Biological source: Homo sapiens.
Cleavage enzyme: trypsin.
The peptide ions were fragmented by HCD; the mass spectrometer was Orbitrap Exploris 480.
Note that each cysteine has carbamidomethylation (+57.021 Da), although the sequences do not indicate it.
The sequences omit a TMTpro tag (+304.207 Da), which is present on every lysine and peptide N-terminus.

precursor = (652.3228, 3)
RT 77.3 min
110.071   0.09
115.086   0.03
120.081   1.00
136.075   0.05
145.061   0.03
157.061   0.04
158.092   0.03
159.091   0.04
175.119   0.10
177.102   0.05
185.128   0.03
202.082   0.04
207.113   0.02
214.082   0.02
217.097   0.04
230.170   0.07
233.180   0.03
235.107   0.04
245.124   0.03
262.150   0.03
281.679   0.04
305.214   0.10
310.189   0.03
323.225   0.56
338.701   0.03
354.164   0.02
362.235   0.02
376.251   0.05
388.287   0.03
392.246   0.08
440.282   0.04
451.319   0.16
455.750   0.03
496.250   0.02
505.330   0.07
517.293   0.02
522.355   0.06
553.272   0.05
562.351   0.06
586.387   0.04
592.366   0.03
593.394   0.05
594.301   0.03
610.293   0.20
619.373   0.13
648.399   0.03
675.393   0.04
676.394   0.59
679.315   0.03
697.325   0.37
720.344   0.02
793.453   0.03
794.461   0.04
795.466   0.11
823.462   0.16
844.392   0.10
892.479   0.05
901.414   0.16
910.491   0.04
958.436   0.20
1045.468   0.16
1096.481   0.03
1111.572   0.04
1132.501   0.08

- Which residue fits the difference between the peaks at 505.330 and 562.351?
  It works out to 57.021, which fits glycine (G) (residue mass 57.021).

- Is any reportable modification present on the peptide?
  No reportable modification.

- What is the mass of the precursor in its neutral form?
  Result 1953.947 Da; calc: (m/z − 1.00728) × 3.

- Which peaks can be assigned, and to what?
  y1: 175.12
y2: 262.15
y4: 496.25
y5: 553.27
y6: 610.29
y7: 697.33
y8: 844.39
y9: 901.41
y10: 958.44
y11: 1045.47
y12: 1132.50
b1: 392.25
b2: 505.33
b3: 562.35
b4: 619.37
b5: 676.39
b6: 823.46
b7: 910.49
b10: 1111.57
y1-NH3: 158.09
y2-NH3: 245.12
y7-H2O: 679.32
b7-H2O: 892.48
a5: 648.40
a6: 795.47
int(SG): 145.06
int(SGG): 202.08
int(FS-CO): 207.11
int(FS-H2O): 217.10
int(FS): 235.11
imm(F): 120.08
whole tag: 305.21

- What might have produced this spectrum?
  SLGGGFSSGGFSGGSFSR
Estimated confidence: confident, 99%

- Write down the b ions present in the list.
  b1, b2, b3, b4, b5, b6, b7 and b10.

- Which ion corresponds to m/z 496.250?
  m/z 496.250 is labelled y4, which refers to the last 4 residues (SFSR), charge 1+.

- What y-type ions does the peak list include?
  y1, y2, y4, y5, y6, y7, y8, y9, y10, y11 and y12.

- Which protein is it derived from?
  Keratin, type I cytoskeletal 10 (KRT10, P13645), residues 42 to 59.